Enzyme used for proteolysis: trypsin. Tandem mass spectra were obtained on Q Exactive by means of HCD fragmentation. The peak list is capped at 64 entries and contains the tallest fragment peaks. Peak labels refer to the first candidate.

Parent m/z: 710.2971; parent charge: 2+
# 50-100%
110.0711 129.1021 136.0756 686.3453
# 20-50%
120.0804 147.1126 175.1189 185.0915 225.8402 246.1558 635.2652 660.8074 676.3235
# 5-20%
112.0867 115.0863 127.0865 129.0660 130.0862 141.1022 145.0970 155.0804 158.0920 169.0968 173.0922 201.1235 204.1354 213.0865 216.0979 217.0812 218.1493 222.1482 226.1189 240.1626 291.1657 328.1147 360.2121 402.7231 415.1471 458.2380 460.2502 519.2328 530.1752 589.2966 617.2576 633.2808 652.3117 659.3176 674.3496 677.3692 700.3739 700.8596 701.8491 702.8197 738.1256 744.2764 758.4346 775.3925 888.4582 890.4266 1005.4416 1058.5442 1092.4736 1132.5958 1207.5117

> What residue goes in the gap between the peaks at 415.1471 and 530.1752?
The residue matching the gap of 115.0281 is aspartate (D), residue mass 115.0269.

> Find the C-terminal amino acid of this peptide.
That is arginine (R).

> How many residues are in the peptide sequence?
Residues: 13.

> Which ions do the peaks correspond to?
y1 +R 175.1189, y2 +A 246.1558, y4 +VD 460.2502, y5 +E 589.2966, y6 +S 676.3235, y7 +V 775.3925, y8 +D 890.4266, y9 +D 1005.4416, y10 +S 1092.4736, y11 +D 1207.5117, b2 +DP 213.0865, b3 +D 328.1147, b4 +S 415.1471, b5 +D 530.1752, b7 +DV 744.2764, y1-NH3 158.0920, a2 185.0915, immonium R-NH3 112.0867

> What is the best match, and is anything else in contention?
DPDSDDVSEVDAR
Confidence: almost certain